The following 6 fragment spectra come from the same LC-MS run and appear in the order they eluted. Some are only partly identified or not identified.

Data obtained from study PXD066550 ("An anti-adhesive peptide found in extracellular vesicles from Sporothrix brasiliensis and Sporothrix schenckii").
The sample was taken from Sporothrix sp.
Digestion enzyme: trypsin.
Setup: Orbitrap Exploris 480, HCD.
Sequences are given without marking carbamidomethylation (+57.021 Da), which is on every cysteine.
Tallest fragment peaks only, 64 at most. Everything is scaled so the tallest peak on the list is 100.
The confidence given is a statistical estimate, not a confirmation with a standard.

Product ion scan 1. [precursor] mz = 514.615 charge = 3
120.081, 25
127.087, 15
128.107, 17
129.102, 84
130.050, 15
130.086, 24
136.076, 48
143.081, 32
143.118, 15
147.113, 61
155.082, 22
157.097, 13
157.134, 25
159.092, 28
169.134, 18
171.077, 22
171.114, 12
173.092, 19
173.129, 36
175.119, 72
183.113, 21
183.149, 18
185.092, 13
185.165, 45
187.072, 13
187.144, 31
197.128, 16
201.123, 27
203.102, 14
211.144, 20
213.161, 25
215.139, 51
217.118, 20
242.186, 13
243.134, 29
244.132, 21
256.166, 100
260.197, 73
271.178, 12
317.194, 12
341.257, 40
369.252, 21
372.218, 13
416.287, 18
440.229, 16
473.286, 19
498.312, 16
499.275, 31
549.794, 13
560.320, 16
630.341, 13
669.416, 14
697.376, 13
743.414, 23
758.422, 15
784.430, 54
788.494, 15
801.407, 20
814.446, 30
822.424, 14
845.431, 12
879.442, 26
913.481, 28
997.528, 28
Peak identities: 147.113 [y1 +K], 801.407 [y7], 997.528 [y9 +PV], 499.275 [y9++], 549.794 [y10++ +T], 201.123 [b2 +VT], 129.102 [y1-H2O], 130.086 [y1-NH3], 183.113 [b2-H2O], 173.129 [a2]
Candidates:
1. VTIETPVDEKNPAK isolated at M+1 | favoured

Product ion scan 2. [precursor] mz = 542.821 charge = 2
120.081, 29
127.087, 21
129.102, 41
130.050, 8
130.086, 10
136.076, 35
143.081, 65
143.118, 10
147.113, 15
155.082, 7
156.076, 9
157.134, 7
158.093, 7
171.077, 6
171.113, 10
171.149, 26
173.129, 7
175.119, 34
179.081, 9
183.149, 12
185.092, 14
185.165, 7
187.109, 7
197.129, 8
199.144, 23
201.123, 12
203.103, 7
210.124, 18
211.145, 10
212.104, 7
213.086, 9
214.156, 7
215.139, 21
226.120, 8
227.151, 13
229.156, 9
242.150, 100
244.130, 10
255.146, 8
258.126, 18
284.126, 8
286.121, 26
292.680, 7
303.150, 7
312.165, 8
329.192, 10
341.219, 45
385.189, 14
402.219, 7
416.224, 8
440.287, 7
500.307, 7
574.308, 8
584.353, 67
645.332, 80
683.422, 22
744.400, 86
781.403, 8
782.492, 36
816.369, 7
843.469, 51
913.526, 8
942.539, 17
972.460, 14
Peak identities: 175.119 [y1 +R], 584.353 [y5], 292.680 [y5++], 683.422 [y6 +V], 782.492 [y7 +V], 913.526 [y8 +M], 303.150 [b2 +(carb)-KM], 402.219 [b3 +V], 158.093 [y1-NH3], 286.121 [b2-NH3], 385.189 [b3-NH3]
Candidates:
1. (carb)-KMVVPQALR | outside chance
2. K(carb)MVVPQALR | outside chance
The peaks do not settle the modification site.

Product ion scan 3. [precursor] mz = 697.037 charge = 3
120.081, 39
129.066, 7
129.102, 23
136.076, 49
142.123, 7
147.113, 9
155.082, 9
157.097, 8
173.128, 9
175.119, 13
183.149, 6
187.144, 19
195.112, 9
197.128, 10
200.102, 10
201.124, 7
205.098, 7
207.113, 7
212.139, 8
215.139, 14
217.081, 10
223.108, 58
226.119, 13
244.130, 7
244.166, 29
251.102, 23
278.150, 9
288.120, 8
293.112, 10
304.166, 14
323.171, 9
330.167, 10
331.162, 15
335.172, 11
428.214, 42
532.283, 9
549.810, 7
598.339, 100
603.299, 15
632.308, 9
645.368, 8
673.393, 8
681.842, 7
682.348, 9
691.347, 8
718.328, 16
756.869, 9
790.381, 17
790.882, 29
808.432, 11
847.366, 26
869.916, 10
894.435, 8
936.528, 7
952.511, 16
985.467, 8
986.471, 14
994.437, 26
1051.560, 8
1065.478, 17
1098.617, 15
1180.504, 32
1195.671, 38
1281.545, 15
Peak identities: no ion series assigned
Candidates: unassigned

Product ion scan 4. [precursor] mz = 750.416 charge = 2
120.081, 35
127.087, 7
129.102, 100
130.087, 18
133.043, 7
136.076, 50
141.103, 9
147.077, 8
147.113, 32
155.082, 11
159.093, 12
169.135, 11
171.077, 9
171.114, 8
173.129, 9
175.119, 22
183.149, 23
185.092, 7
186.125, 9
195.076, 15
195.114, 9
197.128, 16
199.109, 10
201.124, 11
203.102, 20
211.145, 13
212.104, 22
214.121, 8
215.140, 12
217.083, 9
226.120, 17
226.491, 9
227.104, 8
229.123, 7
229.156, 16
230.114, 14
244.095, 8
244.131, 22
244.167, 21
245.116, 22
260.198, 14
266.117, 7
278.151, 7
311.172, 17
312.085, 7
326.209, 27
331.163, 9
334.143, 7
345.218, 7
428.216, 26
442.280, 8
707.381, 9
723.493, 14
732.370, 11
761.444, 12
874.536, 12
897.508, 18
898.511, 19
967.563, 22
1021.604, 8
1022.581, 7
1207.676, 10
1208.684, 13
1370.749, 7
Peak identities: 147.113 [y1 +K], 260.198 [y2 +I], 761.444 [y7], 874.536 [y8 +I], 1021.604 [y9 +F], 1207.676 [y11 +DA], 1370.749 [y12 +Y], 129.102 [y1-H2O], 130.087 [y1-NH3], 120.081 [imm F], 136.076 [imm Y], 1208.684 [y11 isotope]
Candidates:
1. KYDAFIASETLIK isolated at M+1 | probable
Mods: none

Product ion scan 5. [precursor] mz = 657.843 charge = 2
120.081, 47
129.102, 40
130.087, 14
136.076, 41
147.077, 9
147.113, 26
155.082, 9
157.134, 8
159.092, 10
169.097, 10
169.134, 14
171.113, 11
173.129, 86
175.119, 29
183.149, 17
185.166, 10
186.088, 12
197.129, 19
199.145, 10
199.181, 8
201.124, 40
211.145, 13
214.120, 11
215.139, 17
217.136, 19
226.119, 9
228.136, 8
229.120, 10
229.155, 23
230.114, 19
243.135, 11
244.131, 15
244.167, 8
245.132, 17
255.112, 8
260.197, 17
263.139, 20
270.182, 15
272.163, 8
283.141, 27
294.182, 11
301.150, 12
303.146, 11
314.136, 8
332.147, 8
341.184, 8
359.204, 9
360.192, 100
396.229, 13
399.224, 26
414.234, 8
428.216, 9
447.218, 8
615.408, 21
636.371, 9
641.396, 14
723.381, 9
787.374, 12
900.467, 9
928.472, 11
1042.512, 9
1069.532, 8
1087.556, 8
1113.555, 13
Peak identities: 147.113 [y1 +K], 294.182 [y2 +F], 636.371 [y5 +TQL], 928.472 [y7 +YE], 1042.512 [y8 +N], 1113.555 [y9 +A], 201.124 [b2 +SI], 272.163 [b3 +A], 129.102 [y1-H2O], 130.087 [y1-NH3], 173.129 [a2], 244.167 [a3], 120.081 [imm F], 136.076 [imm Y]
Candidates:
1. SIANYETQLFK isolated at M+1 | secure
Mods: none

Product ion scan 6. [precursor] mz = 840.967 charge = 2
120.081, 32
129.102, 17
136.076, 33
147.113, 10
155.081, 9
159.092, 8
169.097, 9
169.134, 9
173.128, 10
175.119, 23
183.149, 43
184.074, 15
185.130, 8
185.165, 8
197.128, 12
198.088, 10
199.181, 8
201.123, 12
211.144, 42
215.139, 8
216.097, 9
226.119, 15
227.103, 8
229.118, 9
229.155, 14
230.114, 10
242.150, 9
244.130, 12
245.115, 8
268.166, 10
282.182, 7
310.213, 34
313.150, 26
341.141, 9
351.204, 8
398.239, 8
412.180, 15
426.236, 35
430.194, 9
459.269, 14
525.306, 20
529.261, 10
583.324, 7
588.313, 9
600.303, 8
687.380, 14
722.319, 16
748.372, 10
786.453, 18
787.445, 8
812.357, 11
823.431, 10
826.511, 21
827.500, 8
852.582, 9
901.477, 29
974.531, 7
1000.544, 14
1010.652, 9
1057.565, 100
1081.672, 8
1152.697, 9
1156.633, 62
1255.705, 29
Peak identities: 175.119 [y1 +R], 459.269 [y4 +GNL], 588.313 [y5 +E], 687.380 [y6 +V], 786.453 [y7 +V], 901.477 [y8 +D], 1000.544 [y9 +V], 1057.565 [y10 +G], 1156.633 [y11 +V], 1255.705 [y12 +V], 216.097 [b2 +(carb)-TA], 313.150 [b3 +P], 426.236 [b4 +I], 525.306 [b5 +V], 198.088 [b2-H2O], 398.239 [a4], 282.182 [int(API)], 310.213 [int(PIV)]
Candidates:
1. (carb)-TAPIVVGVDVVEGNLR | probable
Mods: carbamylation on the N-terminus